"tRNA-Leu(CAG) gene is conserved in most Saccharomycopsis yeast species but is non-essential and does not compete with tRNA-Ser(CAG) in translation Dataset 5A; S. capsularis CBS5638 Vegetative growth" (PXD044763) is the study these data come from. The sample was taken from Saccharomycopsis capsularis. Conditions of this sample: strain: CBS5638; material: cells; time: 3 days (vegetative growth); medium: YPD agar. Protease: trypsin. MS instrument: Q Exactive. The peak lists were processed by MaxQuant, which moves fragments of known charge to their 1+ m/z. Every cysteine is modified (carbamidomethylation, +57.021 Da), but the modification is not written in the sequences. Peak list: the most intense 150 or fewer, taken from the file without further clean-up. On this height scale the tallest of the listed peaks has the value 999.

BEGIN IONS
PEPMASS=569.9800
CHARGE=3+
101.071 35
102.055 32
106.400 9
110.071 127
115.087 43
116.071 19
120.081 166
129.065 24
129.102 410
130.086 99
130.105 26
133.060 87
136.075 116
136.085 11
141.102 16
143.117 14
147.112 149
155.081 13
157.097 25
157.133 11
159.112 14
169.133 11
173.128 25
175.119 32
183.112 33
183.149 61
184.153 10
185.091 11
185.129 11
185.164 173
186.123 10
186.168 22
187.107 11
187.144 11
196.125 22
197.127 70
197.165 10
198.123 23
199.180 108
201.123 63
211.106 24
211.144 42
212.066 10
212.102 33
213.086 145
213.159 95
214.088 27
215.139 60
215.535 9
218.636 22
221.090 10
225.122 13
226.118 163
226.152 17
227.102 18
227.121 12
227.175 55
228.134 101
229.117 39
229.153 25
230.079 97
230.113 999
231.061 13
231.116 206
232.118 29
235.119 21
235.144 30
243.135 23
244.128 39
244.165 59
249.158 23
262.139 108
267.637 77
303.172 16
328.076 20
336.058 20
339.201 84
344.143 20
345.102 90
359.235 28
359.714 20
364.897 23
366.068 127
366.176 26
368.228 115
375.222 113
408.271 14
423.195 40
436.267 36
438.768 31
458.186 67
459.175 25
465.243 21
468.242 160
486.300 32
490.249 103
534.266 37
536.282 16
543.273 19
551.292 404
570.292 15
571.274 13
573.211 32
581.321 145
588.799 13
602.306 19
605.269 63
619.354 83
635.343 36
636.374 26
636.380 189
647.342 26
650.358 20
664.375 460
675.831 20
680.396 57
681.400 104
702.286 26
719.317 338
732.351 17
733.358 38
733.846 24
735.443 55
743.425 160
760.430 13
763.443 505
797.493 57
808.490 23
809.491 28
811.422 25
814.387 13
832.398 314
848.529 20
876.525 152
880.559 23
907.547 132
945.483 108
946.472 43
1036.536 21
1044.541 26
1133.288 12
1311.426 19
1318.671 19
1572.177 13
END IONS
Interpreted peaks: 110.07 -> immonium H | 129.10 -> y1-H2O | 130.09 -> y1-NH3 | 130.11 -> y1-H2O M+1 | 141.10 -> b3-H2O^2 | 147.11 -> y1 | 186.12 -> b2 | 218.64 -> b4^2 | 244.13 -> y2-H2O | 262.14 -> y2 | 267.64 -> b5-NH3^2 | 344.14 -> DDL internal | 345.10 -> NDD internal | 366.18 -> IHD internal | 375.22 -> y3 | 408.27 -> a4 | 423.20 -> GIHD internal | 436.27 -> b4 | 438.77 -> b8^2 | 458.19 -> INDD internal | 486.30 -> b9-H2O^2 | 490.25 -> y4 | 534.27 -> b5-NH3 | 551.29 -> b5 | 605.27 -> y5 | 636.38 -> a6 | 647.34 -> b6-NH3 | 664.38 -> b6 | 702.29 -> y6-NH3 | 719.32 -> y6 | 760.43 -> b7-NH3 | 814.39 -> y7-H2O | 832.40 -> y7 | 848.53 -> a8 | 876.53 -> b8
Proposed peptides:
1. KGIHDIIVINDDLDK | 0.60
2. KGIHDIIIVNDDLDK | 0.15
The peaks leave doubt about the order of one residue pair.
Observed mass: 1706.918 Da